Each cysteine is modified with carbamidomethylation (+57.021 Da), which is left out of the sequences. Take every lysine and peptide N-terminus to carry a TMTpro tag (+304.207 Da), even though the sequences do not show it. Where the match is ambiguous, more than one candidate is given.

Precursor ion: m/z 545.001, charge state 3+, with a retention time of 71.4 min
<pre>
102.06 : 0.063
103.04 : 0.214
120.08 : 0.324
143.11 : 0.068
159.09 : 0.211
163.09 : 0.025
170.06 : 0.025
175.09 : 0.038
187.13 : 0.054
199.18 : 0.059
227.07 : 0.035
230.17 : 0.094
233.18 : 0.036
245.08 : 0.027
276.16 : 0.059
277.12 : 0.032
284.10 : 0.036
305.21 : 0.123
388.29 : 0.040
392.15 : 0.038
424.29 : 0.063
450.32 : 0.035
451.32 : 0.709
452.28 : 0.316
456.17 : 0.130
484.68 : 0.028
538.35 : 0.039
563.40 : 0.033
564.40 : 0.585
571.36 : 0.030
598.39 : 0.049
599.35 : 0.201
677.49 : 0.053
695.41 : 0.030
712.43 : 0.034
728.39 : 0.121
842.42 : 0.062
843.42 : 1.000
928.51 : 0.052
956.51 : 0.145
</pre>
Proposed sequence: FFEDLILK
Conf.: very high, 99%
Other candidates: nothing close
Mods: only the fixed ones; Formula: C67[13C]14H127N11[15N]4O19; Share of listed intensity explained: 74%; Cleavages seen: 7 of 7; Protein match: ATPase family AAA domain-containing protein 2 (ATAD2, Q6PL18); Residues: 932-939; Species: Homo sapiens; Precursor neutral mass: 1631.981 Da; Order not shown by the fragments: none
Peak labels: 102.06 [Imm-E] | 120.08 [Imm-F] | 227.07 [int ED-H2O] | 245.08 [int ED] | 277.12 [int FE] | 305.21 [whole tag] | 392.15 [int FED] | 424.29 [a_1] | 451.32 [y_1] | 452.28 [b_1] | 564.40 [y_2] | 571.36 [a_2] | 599.35 [b_2] | 677.49 [y_3] | 728.39 [b_3] | 843.42 [b_4] | 928.51 [a_5] | 956.51 [b_5]

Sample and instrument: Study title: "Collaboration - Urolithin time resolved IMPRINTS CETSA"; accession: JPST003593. organism=Homo sapiens. The sample: strain: HEK293; material: cells; fraction: 18. The sample was digested using trypsin. The fragmentation method was HCD, and the measurements were made on Q Exactive.